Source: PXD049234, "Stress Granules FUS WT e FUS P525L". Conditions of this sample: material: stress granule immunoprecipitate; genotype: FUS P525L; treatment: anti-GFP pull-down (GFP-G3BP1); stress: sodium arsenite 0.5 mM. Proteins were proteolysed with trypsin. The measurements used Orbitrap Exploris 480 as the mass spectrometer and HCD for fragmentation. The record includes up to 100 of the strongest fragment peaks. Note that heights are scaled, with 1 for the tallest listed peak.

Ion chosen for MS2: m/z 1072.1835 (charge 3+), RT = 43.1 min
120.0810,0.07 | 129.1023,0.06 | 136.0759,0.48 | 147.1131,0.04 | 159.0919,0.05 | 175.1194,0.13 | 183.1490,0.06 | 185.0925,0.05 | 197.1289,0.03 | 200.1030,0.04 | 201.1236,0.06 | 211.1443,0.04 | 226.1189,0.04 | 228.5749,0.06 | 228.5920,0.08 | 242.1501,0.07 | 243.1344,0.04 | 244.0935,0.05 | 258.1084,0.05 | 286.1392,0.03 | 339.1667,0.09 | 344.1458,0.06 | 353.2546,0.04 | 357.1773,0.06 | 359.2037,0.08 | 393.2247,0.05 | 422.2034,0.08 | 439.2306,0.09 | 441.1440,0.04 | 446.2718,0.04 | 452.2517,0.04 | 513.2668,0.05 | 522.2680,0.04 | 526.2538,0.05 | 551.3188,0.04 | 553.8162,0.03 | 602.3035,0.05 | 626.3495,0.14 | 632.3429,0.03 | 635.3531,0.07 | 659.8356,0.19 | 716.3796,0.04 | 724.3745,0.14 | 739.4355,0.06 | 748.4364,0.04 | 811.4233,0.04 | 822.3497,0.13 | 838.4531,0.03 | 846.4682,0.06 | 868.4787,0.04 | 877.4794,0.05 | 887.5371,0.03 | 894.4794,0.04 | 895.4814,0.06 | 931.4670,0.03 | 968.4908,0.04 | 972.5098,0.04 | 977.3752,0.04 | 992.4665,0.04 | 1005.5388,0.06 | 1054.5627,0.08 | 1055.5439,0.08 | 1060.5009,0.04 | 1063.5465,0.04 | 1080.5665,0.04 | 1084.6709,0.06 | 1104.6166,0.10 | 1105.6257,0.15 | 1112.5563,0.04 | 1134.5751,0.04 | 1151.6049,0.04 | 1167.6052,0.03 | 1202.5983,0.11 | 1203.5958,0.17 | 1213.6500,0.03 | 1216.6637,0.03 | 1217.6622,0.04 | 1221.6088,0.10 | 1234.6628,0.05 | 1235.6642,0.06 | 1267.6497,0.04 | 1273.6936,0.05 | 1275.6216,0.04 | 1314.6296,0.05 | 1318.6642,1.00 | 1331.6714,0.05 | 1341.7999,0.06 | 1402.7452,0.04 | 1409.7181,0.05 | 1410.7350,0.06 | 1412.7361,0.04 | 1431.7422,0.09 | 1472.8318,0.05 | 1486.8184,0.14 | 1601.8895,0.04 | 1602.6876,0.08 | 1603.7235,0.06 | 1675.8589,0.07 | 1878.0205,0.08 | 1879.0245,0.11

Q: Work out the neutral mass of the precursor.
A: (m/z − 1.00728) × 3 = 3213.529 Da.

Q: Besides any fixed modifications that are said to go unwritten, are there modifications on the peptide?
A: No, none.

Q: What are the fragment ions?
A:
175.1194  y1
393.2247  y3
522.2680  y4
635.3531  y5
748.4364  y6
877.4794  y7
1005.5388  y8
1134.5751  y9
1221.6088  y10
1318.6642  y11
659.8356  y11++
1431.7422  y12
716.3796  y12++
286.1392  b3
626.3495  b6
739.4355  b7
868.4787  b8
1112.5563  b10
1275.6216  b11
1203.5958  y10-H2O
602.3035  y10-H2O++
183.1490  internal IP-CO
185.0925  internal PS
211.1443  internal IP
242.1501  internal QL
243.1344  internal LE
258.1084  internal EQ
120.0810  Imm-F
136.0759  Imm-Y

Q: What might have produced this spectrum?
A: IGDQLVLEEDYDETYIPSEQEILEFAR, 98%
Probably co-isolated: DQLLC(cam)LETEQESILGVIGK (2+, m/z 1073.06): y1 147.1131, b2 244.0935, b3 357.1773, y12 1273.6936, y13 1402.7452, y15 1675.8589